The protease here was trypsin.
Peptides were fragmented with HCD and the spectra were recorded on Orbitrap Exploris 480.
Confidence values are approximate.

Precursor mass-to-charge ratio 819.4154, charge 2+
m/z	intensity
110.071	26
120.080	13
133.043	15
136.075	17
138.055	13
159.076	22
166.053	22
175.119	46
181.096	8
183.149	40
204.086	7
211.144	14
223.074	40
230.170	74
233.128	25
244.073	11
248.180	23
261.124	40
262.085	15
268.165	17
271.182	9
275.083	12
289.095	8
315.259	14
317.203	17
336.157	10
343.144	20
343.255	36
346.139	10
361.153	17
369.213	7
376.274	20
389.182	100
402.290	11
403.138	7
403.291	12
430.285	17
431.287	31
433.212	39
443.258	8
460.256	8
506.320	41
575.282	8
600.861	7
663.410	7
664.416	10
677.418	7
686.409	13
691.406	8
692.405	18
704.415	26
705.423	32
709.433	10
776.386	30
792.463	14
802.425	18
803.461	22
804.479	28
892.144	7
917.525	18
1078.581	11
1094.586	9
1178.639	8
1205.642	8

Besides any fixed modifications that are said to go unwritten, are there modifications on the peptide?
Yes, the peptide bears a TMT 6/10/11-plex tag on the N-terminus, carbamidomethylation on C7 and oxidation on M12.

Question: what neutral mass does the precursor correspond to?
Mass (neutral) 1636.816 Da, computed as (m/z − 1.00728) × 2.

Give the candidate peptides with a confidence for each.
(tmt)-IYPTVNC(cam)QPLGM(ox)
Confidence in the match: almost certain

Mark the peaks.
133.043 [immonium C(cam)], 136.075 [immonium Y], 159.076 [y2-CH4SO], 166.053 [y1], 223.074 [y2], 230.170 [whole tag], 268.165 [int PLG], 315.259 [a1], 336.157 [y3], 343.255 [b1], 369.213 [y4-CH4SO], 403.138 [int NC(cam)Q], 433.212 [y4], 506.320 [b2], 686.409 [b4-H2O], 704.415 [b4], 917.525 [b6]

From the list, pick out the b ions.
b1, b2, b4 and b6.

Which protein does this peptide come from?
Kininogen-1 (KNG1, P01042), residues 364 to 375.

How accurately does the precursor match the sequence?
The theoretical value, m/z 819.4151, yields a relative error of +0.4 ppm.

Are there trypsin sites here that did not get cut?
None were missed.